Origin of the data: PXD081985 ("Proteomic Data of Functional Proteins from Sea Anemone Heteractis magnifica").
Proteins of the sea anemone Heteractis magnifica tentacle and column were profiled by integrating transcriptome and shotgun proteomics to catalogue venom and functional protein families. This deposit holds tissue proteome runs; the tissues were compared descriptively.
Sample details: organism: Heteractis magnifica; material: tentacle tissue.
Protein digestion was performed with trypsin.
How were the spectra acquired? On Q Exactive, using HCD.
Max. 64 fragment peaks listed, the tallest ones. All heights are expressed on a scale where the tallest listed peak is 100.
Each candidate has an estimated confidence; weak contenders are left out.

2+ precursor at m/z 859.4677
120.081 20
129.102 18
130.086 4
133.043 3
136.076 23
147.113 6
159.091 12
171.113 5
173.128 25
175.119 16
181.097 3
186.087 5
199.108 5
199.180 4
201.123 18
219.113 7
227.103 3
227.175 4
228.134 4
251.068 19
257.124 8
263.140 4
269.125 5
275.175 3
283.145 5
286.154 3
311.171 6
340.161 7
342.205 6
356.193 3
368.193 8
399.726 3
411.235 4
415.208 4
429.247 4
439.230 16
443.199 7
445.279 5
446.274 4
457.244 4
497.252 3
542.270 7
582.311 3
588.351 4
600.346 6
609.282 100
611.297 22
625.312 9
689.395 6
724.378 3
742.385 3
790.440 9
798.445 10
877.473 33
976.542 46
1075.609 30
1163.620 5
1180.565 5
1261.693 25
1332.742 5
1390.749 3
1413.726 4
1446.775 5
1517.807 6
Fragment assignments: 175.119 (y1 +R); 446.274 (y4 +ATV); 588.351 (y6 +AA); 689.395 (y7 +T); 790.440 (y8 +T); 877.473 (y9 +S); 976.542 (y10 +V); 1075.609 (y11 +V); 1261.693 (y12 +W); 1332.742 (y13 +A); 1446.775 (y15 +GG); 1517.807 (y16 +A); 201.123 (b2 +TV); 457.244 (b6); 742.385 (b8 +WV); 429.247 (y4-NH3); 311.171 (b4-H2O); 368.193 (b5-H2O); 439.230 (b6-H2O); 625.312 (b7-H2O); 724.378 (b8-H2O); 173.128 (a2); 171.113 (internal VA); 186.087 (internal AGG); 228.134 (internal VAG); 257.124 (internal AGGA); 286.154 (internal WV); 159.091 (Imm-W)
Proposed sequence: TVAGGAWVVSTTAAATVR, probability 0.99
Mods: none
Formula: C75H124N22O24
Precursor mass error: +2.9 ppm
Share of listed intensity explained: 48%
Backbone bonds with an ion: 12 of 17
Neutral mass: 1716.921 Da
Residues the ladder does not order: T1-V2, A15-V17